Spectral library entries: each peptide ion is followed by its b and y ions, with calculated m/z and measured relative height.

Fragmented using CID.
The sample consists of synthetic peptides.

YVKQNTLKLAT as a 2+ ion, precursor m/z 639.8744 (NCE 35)
263.139	0.070 [b2+]
391.234	0.020 [b3+]
432.282	0.070 [y4+]
488.285	0.040 [b8++]
508.809	0.270 [y9++]
519.293	0.070 [b4+]
545.366	0.340 [y5+]
558.343	0.070 [y10++]
580.345	1.000 [b10++]
734.383	0.020 [b6+]
760.456	0.050 [y7+]
847.467	0.110 [b7+]
888.515	0.060 [y8+]
975.562	0.100 [b8+]
1016.610	0.060 [y9+]
1088.646	0.020 [b9+]
1159.683	0.010 [b10+]

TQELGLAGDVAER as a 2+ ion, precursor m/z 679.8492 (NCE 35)
230.114	0.140 [b2+]
304.162	0.050 [y2+]
359.156	0.200 [b3+]
375.199	0.130 [y3+]
444.233	0.030 [y9++]
472.240	0.190 [b4+]
474.267	0.110 [y4+]
529.262	0.070 [b5+]
565.296	0.040 [y11++]
589.294	0.130 [y5+]
629.325	0.010 [y12++]
642.346	0.280 [b6+]
646.315	1.000 [y6+]
713.383	0.320 [b7+]
717.353	0.850 [y7+]
770.404	0.050 [b8+]
830.437	0.220 [y8+]
885.431	0.060 [b9+]
887.458	0.790 [y9+]
984.500	0.090 [b10+]
1000.542	0.330 [y10+]
1055.537	0.050 [b11+]
1129.585	0.400 [y11+]
1184.579	0.050 [b12+]

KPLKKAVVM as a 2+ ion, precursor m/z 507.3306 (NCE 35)
150.058	0.030 [y1+]
226.155	0.060 [b2+]
249.127	0.110 [y2+]
339.239	0.040 [b3+]
348.195	0.010 [y3+]
383.271	0.050 [b7++]
394.757	0.010 [y7++]
419.232	0.090 [y4+]
432.805	1.000 [b8++]
443.283	0.530 [y8++]
467.334	0.050 [b4+]
547.327	0.050 [y5+]
595.429	0.030 [b5+]
666.466	0.030 [b6+]
675.422	0.070 [y6+]
765.535	0.200 [b7+]
788.506	0.080 [y7+]
864.603	0.050 [b8+]
885.559	0.240 [y8+]

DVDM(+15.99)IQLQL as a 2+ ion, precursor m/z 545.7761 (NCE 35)
215.103	0.040 [b2+]
260.160	0.150 [y2+]
330.130	0.020 [b3+]
373.245	0.590 [y3+]
477.165	0.150 [b4+]
501.303	0.510 [y4+]
590.249	0.630 [b5+]
614.387	0.080 [y5+]
718.308	1.000 [b6+]
761.423	0.030 [y6+]
831.392	0.390 [b7+]
876.450	0.060 [y7+]
959.450	0.490 [b8+]

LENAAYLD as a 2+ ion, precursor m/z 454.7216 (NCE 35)
134.045	0.140 [y1+]
243.134	0.320 [b2+]
247.129	0.250 [y2+]
357.177	0.070 [b3+]
410.192	0.190 [y3+]
428.214	0.040 [b4+]
662.314	0.460 [b6+]
666.309	0.280 [y6+]
775.398	1.000 [b7+]
795.352	0.050 [y7+]

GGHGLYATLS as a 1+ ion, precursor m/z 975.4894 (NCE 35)
422.215	0.050 [b5+]
585.278	0.110 [b6+]
656.315	0.220 [b7+]
724.388	0.030 [y7+]
757.363	0.280 [b8+]
861.446	0.120 [y8+]
870.447	1.000 [b9+]

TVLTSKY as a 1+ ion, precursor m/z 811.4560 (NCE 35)
310.176	0.220 [y2+]
314.207	0.150 [b3+]
397.208	0.460 [y3+]
415.255	0.350 [b4+]
498.256	0.420 [y4+]
502.287	0.360 [b5+]
611.340	0.580 [y5+]
630.382	1.000 [b6+]
710.408	0.020 [y6+]

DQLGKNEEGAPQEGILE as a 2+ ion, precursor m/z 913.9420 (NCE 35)
261.145	0.020 [y2+]
357.177	0.020 [b3+]
542.293	0.020 [b5+]
560.293	0.020 [y5+]
656.336	0.040 [b6+]
698.821	0.020 [b13++]
727.331	0.040 [b14++]
783.873	0.160 [b15++]
785.379	1.000 [b7+]
792.399	0.110 [y15++]
840.415	0.320 [b16++]
856.441	0.140 [y8+]
971.443	0.050 [b9+]
1042.480	0.830 [b10+]
1139.533	0.020 [b11+]
1171.548	0.030 [y11+]
1267.591	0.050 [b12+]
1285.591	0.030 [y12+]
1396.634	0.070 [b13+]
1470.707	0.040 [y14+]
1566.740	0.060 [b15+]
1583.791	0.020 [y15+]

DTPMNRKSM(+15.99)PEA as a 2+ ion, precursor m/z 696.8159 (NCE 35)
316.150	0.200 [y3+]
445.175	0.020 [b4+]
463.186	0.030 [y4+]
539.244	0.080 [b9++]
540.252	0.030 [y9++]
550.218	0.020 [y5+]
559.218	0.030 [b5+]
587.771	0.040 [b10++]
588.779	0.410 [y10++]
639.302	1.000 [y11++]
652.292	0.220 [b11++]
678.313	0.210 [y6+]
715.319	0.020 [b6+]
834.414	0.020 [y7+]
843.414	0.070 [b7+]
930.446	0.040 [b8+]
948.457	0.020 [y8+]
1077.482	0.200 [b9+]
1079.497	0.030 [y9+]
1174.534	0.010 [b10+]
1176.550	0.030 [y10+]

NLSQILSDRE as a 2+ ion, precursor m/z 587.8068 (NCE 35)
228.134	0.260 [b2+]
304.162	0.080 [y2+]
315.166	0.060 [b3+]
419.188	0.190 [y3+]
430.727	0.020 [y7++]
443.225	0.110 [b4+]
474.243	0.170 [y8++]
506.221	0.870 [y4+]
514.280	0.580 [b9++]
530.785	0.130 [y9++]
556.309	0.380 [b5+]
619.305	0.670 [y5+]
669.393	0.340 [b6+]
732.389	0.430 [y6+]
756.425	0.120 [b7+]
860.447	0.300 [y7+]
871.452	0.050 [b8+]
947.479	1.000 [y8+]
1027.553	0.080 [b9+]

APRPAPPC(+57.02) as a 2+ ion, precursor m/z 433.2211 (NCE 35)
169.097	0.020 [b2+]
179.048	0.020 [y1+]
276.101	0.400 [y2+]
295.674	0.310 [b6++]
325.198	0.320 [b3+]
344.200	0.430 [b7++]
373.154	1.000 [y3+]
397.703	0.050 [y7++]
422.251	0.110 [b4+]
493.288	0.990 [b5+]
541.244	0.230 [y5+]
590.341	0.460 [b6+]
794.398	0.020 [y7+]

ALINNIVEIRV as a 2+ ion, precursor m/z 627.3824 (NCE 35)
185.128	0.040 [b2+]
274.187	0.590 [y2+]
298.213	0.100 [b3+]
387.271	0.300 [y3+]
412.255	0.060 [b4+]
478.780	0.020 [y8++]
516.314	0.580 [y4+]
526.298	0.200 [b5+]
535.322	0.400 [y9++]
568.843	1.000 [b10++]
591.864	0.040 [y10++]
615.382	0.950 [y5+]
639.382	0.220 [b6+]
728.466	0.170 [y6+]
738.451	0.200 [b7+]
842.509	0.160 [y7+]
867.493	0.210 [b8+]
956.552	0.370 [y8+]
980.578	0.470 [b9+]
1069.636	0.130 [y9+]